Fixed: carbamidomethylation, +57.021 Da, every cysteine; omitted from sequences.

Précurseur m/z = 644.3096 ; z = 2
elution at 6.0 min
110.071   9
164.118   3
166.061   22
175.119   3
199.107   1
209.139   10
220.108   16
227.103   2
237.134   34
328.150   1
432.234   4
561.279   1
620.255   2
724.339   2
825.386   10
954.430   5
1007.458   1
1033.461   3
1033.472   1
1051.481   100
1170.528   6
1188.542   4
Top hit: VHPETYEWAR (prob. 0.99)
Formula: C59H82N16O17 | Monoisotopic mass: 1286.6044 Da | Precursor error: +0.2 ppm | Order not shown by the fragments: W8-A9
Explained peaks:
110.07  immonium H
175.12  y1
199.11  internal PE-CO
209.14  a2
227.10  internal PE
237.13  b2
328.15  internal PET
432.23  y3
561.28  y4
620.26  internal PETYE
724.34  y5
825.39  y6
954.43  y7
1033.47  y8-H2O
1051.48  y8
1170.53  y9-H2O
1188.54  y9

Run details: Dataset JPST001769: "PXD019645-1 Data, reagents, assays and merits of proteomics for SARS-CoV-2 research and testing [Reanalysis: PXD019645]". Protease: trypsin. Instrument of acquisition: Orbitrap Fusion Lumos.